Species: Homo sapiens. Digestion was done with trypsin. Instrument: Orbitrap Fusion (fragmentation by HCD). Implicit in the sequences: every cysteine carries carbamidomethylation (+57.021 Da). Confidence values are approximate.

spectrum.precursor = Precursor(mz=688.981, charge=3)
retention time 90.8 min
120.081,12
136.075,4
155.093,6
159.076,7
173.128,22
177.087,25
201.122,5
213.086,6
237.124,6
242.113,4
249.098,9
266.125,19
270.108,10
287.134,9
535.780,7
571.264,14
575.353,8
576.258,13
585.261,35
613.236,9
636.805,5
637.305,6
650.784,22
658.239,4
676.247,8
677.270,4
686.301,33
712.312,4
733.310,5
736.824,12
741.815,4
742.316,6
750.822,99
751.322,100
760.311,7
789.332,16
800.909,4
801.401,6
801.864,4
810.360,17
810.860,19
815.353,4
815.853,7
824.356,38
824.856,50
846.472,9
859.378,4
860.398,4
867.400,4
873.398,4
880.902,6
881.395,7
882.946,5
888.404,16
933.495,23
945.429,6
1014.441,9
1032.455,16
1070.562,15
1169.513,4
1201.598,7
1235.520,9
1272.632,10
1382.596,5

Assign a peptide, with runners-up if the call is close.
HQCSYLVGSHMAEFLQTG
Estimated confidence: high, 99%
Alternative assignments: nothing close

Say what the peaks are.
751.32 is b13²⁺ isotope | 750.82 is b13²⁺ | 824.86 is b14²⁺ isotope | 824.36 is b14²⁺ | 585.26 is b10²⁺ | 686.30 is b12²⁺ | 177.09 is y2 | 650.78 is b11²⁺ | 266.13 is b2 | 789.33 is b6 | 1032.46 is b9 | 888.40 is b7 | 576.26 is b10-H2O²⁺ | 120.08 is immonium F | 287.13 is y3-H2O | 1014.44 is b9-H2O | 249.10 is b2-NH3 | 676.25 is b5 | 159.08 is y2-H2O | 815.85 is b14-H2O²⁺ isotope | 742.32 is b13-H2O²⁺ isotope | 945.43 is b8 | 880.90 is b15²⁺ | 1169.51 is b10 | 741.82 is b13-H2O²⁺ | 815.35 is b14-H2O²⁺ | 658.24 is b5-H2O | 136.08 is immonium Y